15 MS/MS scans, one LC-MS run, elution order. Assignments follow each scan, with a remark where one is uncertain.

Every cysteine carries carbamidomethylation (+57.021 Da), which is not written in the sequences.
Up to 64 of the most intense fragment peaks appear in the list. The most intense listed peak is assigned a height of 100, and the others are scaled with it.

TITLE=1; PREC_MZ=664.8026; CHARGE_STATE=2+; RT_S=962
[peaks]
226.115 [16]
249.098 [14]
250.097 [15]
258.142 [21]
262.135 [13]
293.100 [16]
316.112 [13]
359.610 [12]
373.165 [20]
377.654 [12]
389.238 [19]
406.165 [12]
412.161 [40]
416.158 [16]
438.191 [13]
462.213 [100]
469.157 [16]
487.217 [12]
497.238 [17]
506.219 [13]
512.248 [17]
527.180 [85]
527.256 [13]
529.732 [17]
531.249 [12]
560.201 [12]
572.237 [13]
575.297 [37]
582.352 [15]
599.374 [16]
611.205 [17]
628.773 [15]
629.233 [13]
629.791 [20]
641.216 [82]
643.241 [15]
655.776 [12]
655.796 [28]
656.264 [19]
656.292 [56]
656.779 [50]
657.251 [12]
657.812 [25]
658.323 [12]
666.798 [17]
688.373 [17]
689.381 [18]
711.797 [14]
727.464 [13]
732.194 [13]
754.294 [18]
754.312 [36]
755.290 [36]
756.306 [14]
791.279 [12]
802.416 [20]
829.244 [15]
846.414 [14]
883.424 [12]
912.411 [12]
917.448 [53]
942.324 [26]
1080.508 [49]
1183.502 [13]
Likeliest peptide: [Glu->pyro-Glu]-EHYDNLLAEDK, 0.75; or anything else, 0.25
Fragment assignments: 249.098 -> b2, 262.135 -> y2, 316.112 -> int(AED), 373.165 -> y3-H2O, 377.654 -> b6^2, 412.161 -> b3, 462.213 -> y4, 506.219 -> int(YDNL), 527.180 -> b4, 575.297 -> y5, 641.216 -> b5, 655.796 -> p-H2O^2, 656.292 -> p-NH3^2, 688.373 -> y6, 754.312 -> b6, 802.416 -> y7, 917.448 -> y8, 1080.508 -> y9

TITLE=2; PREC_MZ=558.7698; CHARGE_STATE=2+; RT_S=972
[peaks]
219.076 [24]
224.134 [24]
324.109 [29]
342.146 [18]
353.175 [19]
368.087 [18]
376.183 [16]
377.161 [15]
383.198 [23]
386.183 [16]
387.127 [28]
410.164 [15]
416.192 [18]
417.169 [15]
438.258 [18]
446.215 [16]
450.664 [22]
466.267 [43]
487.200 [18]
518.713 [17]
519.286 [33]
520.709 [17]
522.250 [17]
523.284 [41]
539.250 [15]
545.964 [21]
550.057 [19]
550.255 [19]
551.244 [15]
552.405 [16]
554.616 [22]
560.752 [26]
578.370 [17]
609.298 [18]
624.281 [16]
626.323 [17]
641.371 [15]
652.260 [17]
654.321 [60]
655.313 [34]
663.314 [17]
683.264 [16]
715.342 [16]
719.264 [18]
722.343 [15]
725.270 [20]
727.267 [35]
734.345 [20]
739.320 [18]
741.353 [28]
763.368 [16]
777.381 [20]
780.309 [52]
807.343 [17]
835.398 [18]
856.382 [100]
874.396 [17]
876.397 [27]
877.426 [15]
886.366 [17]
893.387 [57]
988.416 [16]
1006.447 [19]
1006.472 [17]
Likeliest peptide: no peptide assigned

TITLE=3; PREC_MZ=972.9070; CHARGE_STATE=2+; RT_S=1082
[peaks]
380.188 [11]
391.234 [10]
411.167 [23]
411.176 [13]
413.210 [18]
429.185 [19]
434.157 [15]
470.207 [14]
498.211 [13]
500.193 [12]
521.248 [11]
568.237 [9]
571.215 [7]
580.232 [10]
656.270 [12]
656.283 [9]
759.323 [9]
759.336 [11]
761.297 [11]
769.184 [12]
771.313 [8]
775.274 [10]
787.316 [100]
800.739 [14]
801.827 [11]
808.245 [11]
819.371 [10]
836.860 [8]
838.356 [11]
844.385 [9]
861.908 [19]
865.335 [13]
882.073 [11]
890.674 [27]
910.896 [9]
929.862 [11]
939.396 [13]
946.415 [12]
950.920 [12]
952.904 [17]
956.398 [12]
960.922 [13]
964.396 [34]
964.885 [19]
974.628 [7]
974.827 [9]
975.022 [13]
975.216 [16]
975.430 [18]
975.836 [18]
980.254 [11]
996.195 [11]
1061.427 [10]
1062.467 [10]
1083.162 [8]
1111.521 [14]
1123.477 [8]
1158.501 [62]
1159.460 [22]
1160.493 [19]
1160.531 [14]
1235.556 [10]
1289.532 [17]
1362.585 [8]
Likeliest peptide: CIHSSAMPQNYQDSLGH, 0.80; or anything else, 0.20
Fragment assignments: 411.176 -> b3, 413.210 -> y4, 498.211 -> b4, 656.283 -> b6, 759.323 -> y14-NH3^2, 787.316 -> b7, 801.827 -> b14-NH3^2, 819.371 -> y7, 964.396 -> p-NH3^2, 1158.501 -> y10, 1289.532 -> b11

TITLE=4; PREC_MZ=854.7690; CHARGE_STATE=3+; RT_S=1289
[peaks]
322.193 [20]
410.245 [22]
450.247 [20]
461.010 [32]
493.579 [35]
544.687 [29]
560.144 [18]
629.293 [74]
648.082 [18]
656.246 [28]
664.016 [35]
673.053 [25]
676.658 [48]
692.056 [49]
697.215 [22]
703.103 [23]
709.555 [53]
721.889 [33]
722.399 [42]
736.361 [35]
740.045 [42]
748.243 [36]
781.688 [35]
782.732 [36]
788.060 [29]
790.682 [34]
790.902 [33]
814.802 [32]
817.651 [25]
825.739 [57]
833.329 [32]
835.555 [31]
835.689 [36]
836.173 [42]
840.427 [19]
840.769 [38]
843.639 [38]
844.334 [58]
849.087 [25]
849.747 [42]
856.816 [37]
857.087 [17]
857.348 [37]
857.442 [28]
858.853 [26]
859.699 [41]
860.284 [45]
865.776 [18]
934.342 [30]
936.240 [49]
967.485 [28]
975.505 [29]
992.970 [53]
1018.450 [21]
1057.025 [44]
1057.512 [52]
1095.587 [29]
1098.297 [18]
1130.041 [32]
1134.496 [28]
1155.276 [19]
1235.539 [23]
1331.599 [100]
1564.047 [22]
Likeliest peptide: ALHQYNQQHHPLLLECKYVK[Carbamyl], 0.20; or ALHQYNQQHHPLLLECK[Carbamyl]YVK, 0.15; or anything else, 0.65
Fragment assignments for the leading candidate: 322.193 -> b3, 450.247 -> b4, 629.293 -> b10^2, 721.889 -> y11^2, 790.902 -> b13^2, 849.087 -> p-NH3^3, 975.505 -> y15^2, 1057.025 -> y16^2, 1095.587 -> y8

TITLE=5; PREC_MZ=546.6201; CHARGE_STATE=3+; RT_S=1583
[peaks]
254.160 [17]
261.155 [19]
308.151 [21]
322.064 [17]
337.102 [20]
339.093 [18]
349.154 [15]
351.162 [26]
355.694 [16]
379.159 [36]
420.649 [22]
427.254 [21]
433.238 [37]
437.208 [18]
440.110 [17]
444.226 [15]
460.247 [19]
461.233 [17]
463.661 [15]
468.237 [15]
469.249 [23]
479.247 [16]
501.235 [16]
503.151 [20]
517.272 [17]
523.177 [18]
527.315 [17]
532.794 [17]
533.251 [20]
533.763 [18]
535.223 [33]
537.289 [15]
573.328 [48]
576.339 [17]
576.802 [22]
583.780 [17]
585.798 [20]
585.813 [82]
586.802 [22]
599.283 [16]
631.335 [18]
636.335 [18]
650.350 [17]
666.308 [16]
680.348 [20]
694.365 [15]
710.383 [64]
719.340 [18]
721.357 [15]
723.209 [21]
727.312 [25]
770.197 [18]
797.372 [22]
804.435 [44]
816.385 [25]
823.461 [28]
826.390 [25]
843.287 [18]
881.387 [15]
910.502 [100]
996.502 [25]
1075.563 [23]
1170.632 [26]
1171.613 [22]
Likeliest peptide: VT[Dehydrated]PSTPYSLHEVAVR, 0.20; or VTPS[Dehydrated]TPYSLHEVAVR, 0.15; or anything else, 0.65
Fragment assignments for the leading candidate: 355.694 -> y6^2, 427.254 -> y4-NH3, 437.208 -> int(HEVA), 461.233 -> int(PYSL), 468.237 -> b5, 537.289 -> y9^2, 573.328 -> y5, 576.802 -> y10-H2O^2, 585.813 -> y10^2, 636.335 -> y11^2, 710.383 -> y6, 797.372 -> b8-H2O, 823.461 -> y7, 910.502 -> y8, 1170.632 -> y10

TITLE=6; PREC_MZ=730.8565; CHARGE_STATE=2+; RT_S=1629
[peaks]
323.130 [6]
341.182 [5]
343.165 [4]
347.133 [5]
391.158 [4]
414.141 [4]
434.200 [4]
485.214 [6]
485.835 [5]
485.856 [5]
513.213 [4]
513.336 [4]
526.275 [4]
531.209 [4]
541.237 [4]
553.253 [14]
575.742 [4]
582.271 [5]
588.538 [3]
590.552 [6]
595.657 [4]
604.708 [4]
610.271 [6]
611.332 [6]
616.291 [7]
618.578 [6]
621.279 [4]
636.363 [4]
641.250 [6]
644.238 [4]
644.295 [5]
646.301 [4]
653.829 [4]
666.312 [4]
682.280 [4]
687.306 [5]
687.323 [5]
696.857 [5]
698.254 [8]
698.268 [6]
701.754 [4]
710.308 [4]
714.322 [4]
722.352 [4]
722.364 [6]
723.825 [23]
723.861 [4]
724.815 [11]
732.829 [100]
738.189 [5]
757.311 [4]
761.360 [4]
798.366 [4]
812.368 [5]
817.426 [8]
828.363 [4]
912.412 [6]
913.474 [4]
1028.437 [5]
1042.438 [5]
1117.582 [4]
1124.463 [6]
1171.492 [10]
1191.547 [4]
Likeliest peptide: no peptide assigned

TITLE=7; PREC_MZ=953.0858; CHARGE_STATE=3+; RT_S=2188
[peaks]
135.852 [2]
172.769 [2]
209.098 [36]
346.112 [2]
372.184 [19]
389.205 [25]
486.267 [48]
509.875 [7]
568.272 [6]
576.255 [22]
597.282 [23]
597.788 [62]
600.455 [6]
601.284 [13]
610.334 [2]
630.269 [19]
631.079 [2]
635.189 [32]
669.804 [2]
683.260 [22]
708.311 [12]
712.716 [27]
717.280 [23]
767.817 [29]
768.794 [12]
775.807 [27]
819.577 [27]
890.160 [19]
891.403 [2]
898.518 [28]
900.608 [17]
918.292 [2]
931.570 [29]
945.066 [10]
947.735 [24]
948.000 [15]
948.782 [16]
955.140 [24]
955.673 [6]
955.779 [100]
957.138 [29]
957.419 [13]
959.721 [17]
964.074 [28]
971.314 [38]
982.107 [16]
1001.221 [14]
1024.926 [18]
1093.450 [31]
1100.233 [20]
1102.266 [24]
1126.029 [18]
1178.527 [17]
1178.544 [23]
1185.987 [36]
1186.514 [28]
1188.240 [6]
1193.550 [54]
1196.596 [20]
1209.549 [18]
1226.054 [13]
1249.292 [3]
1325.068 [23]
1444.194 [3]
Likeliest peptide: HAMVVCQETDDTYIPLNHMDPNQK isolated at M+1, 0.55; or anything else, 0.45
Fragment assignments: 209.098 -> b2, 372.184 -> y3-NH3, 389.205 -> y3, 486.267 -> y4, 597.282 -> y10^2, 597.788 -> y10^2 iso1, 601.284 -> y5, 775.807 -> b13^2, 1185.987 -> b20^2, 1193.550 -> y10, 1209.549 -> y20^2

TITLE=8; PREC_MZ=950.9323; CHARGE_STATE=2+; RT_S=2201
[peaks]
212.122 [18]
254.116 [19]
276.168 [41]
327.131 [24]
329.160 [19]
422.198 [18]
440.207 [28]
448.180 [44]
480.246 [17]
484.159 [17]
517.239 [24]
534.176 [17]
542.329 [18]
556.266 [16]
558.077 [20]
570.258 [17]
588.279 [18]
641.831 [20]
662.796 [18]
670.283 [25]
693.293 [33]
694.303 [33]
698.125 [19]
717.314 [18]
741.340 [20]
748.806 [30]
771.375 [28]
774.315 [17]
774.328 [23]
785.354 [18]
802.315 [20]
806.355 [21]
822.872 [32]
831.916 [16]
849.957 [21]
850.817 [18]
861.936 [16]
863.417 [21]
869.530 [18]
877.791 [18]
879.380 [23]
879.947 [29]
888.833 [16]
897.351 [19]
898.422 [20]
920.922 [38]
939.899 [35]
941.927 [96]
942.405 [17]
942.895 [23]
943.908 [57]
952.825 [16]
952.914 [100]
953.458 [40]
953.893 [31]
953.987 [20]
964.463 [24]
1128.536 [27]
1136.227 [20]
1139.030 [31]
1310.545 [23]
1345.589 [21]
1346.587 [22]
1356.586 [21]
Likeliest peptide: DAAGQLW[Dioxidation]YTGLTNSDTR, 0.25; or anything else, 0.75
Fragment assignments: 276.168 -> y2, 556.266 -> b6, 774.328 -> b7, 785.354 -> y13-NH3^2, 863.417 -> y8, 941.927 -> p-H2O^2, 942.405 -> p-NH3^2, 964.463 -> y9, 1345.589 -> y11, 1346.587 -> y11 iso1

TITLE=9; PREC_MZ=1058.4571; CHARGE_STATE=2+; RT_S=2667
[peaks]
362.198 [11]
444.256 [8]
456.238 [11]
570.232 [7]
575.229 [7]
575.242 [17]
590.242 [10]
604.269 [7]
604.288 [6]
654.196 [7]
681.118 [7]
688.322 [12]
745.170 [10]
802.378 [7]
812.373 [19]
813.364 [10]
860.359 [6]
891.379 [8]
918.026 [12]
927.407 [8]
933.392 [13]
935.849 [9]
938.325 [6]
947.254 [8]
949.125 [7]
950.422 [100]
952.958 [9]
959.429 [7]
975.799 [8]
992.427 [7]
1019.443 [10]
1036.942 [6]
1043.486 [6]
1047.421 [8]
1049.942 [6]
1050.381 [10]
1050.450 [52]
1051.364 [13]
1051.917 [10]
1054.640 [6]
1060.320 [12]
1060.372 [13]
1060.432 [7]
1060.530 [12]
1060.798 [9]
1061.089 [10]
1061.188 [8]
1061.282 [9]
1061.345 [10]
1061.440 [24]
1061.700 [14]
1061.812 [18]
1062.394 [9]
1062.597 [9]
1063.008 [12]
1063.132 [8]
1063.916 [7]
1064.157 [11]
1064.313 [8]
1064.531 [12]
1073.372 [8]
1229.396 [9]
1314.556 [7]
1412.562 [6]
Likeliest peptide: TDPNFINNCLDAHNEWR, 0.90
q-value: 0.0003
Fragment assignments: 575.242 -> b5, 604.288 -> y4, 688.322 -> b6, 802.378 -> b7, 812.373 -> y6, 927.407 -> y7, 950.422 -> y15^2, 1049.942 -> p-NH3^2, 1314.556 -> y10

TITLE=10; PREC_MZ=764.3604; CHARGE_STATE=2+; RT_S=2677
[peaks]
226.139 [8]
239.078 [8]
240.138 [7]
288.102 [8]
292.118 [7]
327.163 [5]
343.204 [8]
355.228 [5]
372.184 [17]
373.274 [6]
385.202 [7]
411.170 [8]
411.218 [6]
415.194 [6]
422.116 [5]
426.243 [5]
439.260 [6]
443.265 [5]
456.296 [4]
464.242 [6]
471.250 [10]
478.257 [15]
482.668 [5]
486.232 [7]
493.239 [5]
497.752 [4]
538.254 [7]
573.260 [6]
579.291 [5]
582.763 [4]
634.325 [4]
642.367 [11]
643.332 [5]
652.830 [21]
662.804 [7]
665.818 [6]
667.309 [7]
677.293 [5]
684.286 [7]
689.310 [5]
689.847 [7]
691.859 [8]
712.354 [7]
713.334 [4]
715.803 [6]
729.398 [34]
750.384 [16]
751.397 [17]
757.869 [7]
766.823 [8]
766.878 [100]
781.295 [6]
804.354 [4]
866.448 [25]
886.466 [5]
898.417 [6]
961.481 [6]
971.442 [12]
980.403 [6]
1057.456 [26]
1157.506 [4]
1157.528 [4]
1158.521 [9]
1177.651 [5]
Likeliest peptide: ANSVVSDMM[Oxidation]VSIMK, 0.15; or ANSVVSDMMVSIM[Oxidation]K, 0.10; or anything else, 0.75
Fragment assignments for the leading candidate: 372.184 -> b4, 443.265 -> a5, 471.250 -> b5, 804.354 -> b8, 1057.456 -> y9

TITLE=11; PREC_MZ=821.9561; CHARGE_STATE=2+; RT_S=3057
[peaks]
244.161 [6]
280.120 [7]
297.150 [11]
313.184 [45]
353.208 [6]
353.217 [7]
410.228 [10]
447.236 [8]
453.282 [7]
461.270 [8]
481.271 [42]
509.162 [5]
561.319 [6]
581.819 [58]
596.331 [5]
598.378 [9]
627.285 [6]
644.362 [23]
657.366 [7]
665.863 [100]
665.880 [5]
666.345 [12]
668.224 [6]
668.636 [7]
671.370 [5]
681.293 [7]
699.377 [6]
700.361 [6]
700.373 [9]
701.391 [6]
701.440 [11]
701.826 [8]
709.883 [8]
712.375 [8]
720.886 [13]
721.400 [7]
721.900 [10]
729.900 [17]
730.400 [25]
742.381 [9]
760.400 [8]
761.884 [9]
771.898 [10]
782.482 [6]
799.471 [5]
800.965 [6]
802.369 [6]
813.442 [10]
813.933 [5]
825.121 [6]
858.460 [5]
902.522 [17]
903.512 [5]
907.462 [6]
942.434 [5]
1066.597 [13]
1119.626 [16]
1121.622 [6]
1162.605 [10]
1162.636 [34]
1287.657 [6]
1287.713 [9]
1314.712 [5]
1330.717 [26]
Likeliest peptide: LAQPAPYSAIKEAIK[Carbamyl], 0.20; or LAQPAPYSAIK[Carbamyl]EAIK, 0.20; or anything else, 0.60
Fragment assignments for the leading candidate: 297.150 -> int(AQP), 313.184 -> b3, 410.228 -> b4, 481.271 -> b5, 581.819 -> y10^2, 665.863 -> y12^2, 720.886 -> y13-H2O^2, 729.900 -> y13^2, 730.400 -> y13^2 iso1, 813.442 -> p-NH3^2, 902.522 -> y8, 1162.636 -> y10, 1330.717 -> y12

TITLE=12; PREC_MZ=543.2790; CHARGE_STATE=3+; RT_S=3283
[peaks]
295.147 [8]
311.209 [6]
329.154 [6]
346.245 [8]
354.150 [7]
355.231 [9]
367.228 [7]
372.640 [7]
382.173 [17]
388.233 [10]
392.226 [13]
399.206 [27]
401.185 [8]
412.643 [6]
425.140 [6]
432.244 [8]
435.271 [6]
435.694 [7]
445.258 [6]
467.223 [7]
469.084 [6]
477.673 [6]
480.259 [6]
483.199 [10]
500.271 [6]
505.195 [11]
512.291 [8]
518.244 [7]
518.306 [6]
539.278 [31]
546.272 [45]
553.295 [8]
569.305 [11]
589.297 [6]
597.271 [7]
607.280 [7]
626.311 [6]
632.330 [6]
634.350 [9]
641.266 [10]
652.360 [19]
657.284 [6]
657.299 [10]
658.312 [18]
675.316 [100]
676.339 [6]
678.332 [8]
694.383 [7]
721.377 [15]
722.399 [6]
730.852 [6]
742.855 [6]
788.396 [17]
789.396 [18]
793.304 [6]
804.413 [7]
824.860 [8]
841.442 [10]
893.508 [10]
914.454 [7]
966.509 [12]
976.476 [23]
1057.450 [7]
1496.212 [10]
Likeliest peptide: GS[Dehydrated]LVAELSTIEFSHR, 0.30; or GSLVAE[Dehydrated]LSTIEFSHR, 0.05; or anything else, 0.65
Fragment assignments for the leading candidate: 295.147 -> y2-NH3, 329.154 -> y5-H2O^2, 392.226 -> b5-H2O, 399.206 -> y3, 539.278 -> b6, 546.272 -> y4, 634.350 -> b7-H2O, 652.360 -> b7, 657.299 -> y5-H2O, 675.316 -> y5, 721.377 -> b8-H2O, 788.396 -> y6, 976.476 -> y8

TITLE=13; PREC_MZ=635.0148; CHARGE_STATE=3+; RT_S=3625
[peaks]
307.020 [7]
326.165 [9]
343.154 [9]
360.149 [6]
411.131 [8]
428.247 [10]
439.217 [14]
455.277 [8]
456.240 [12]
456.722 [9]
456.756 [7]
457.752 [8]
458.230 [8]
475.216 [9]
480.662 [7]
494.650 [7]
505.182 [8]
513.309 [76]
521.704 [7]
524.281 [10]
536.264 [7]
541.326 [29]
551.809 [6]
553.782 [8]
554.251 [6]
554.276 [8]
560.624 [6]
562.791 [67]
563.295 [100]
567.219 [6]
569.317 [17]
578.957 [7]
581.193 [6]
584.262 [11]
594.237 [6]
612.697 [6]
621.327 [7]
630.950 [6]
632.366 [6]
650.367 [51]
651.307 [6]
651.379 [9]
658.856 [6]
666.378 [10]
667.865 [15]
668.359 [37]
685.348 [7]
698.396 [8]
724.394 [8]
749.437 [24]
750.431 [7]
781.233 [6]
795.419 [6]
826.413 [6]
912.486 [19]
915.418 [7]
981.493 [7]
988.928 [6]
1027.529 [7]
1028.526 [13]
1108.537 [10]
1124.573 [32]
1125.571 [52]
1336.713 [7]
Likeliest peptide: LLN[Deamidated]NLPLPDYVHPQLR, 0.50; or LLNN[Deamidated]LPLPDYVHPQLR, 0.45
Fragment assignments for the leading candidate: 428.247 -> a4, 439.217 -> b4-NH3, 456.240 -> b4, 456.756 -> y7^2, 475.216 -> int(PDYV), 513.309 -> y4, 541.326 -> a5, 553.782 -> y9-H2O^2, 554.276 -> y9-NH3^2, 562.791 -> y9^2, 569.317 -> b5, 650.367 -> y5, 658.856 -> y11-H2O^2, 666.378 -> b6, 667.865 -> y11^2, 685.348 -> int(PLPDYV), 724.394 -> y12^2, 749.437 -> y6, 912.486 -> y7, 1027.529 -> y8, 1124.573 -> y9

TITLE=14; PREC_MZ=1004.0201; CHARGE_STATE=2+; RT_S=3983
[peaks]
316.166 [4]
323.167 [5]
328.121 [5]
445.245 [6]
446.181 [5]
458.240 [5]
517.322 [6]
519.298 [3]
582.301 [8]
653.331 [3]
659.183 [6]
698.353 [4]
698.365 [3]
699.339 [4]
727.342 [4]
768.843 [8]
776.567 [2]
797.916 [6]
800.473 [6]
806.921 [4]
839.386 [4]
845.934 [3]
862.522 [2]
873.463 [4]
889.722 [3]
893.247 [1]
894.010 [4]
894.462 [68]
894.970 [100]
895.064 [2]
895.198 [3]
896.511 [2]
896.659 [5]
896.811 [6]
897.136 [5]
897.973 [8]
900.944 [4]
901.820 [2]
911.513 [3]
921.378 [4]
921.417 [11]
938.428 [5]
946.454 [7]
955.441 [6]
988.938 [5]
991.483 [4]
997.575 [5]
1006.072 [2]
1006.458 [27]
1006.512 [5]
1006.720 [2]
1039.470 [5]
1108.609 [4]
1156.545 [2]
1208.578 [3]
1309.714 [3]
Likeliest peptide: AFPPPSTPPWELLQ[Deamidated]AQAR, 0.35; or AFPPPSTPPWELLQAQ[Deamidated]AR, 0.05; or anything else, 0.60
Fragment assignments for the leading candidate: 316.166 -> b3, 698.353 -> b7, 797.916 -> y14^2, 800.473 -> y7, 894.970 -> y16^2

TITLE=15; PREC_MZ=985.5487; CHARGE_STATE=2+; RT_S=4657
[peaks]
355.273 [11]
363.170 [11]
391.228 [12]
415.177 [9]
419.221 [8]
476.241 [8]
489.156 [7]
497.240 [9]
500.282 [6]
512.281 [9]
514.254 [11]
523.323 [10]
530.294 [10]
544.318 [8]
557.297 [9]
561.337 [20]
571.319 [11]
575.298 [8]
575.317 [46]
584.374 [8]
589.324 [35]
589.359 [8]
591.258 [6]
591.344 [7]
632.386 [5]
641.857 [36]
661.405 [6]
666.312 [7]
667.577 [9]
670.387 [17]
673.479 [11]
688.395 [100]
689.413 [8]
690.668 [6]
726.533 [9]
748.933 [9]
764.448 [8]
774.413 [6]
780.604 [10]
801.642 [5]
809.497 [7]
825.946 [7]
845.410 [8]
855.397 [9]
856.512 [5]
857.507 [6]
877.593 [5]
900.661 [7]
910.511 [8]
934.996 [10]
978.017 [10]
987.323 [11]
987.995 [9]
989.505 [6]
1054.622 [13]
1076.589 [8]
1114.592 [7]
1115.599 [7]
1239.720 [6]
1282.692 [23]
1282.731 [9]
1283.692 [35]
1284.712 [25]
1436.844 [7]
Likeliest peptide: GISAFLVPMPTPGLTLGK[Carbamyl]K, 0.20; or GISAFLVPMPTPGLTLGKK[Carbamyl], 0.15; or anything else, 0.65
Fragment assignments for the leading candidate: 419.221 -> int(ISAF), 476.241 -> b5, 561.337 -> a6, 571.319 -> b6-H2O, 589.324 -> b6, 589.359 -> y5, 641.857 -> y12^2, 670.387 -> b7-H2O, 688.395 -> b7, 856.512 -> y8, 1054.622 -> y10, 1114.592 -> b11, 1115.599 -> b11 iso1, 1282.731 -> y12

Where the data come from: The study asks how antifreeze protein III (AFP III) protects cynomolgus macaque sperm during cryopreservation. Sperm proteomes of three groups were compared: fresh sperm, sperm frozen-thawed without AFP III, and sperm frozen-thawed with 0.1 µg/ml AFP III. Sample details: organism: Macaca fascicularis; material: sperm. Enzyme: trypsin. Mass spectrometer: timsTOF Pro.